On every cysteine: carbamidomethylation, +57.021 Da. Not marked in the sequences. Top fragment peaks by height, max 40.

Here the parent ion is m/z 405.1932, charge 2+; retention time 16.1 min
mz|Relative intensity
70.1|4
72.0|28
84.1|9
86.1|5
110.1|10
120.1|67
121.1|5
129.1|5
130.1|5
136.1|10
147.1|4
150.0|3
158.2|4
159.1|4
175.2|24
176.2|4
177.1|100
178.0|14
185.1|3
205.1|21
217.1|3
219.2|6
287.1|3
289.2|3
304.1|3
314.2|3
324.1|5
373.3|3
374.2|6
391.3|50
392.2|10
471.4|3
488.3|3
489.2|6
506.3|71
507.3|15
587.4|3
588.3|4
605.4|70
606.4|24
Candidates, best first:
* GFVDSER 98%
Modifications: none; Monoisotopic mass: 808.3715 Da; Precursor mass error: +0.4 ppm; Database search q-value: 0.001; Source protein: Pyrroline-5-carboxylate reductase (TGME49_236070, S8ETF2); Stretches of unproven order: G1-F2, S5-E6
Fragment annotation: 72.0 -> immonium V, 120.1 -> immonium F, 158.2 -> y1-NH3, 175.2 -> y1, 177.1 -> a2, 205.1 -> b2, 373.3 -> y3-H2O, 374.2 -> y3-NH3, 391.3 -> y3, 392.2 -> y3 M+1, 506.3 -> y4, 507.3 -> y4 M+1, 587.4 -> y5-H2O, 588.3 -> y5-NH3, 605.4 -> y5, 606.4 -> y5 M+1

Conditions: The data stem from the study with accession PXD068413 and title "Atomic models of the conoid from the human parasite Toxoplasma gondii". The sample was sourced from Toxoplasma gondii. The digesting enzyme was trypsin. Source instrument: Orbitrap Eclipse. Expect fragment mass errors of up to 0.5 m/z.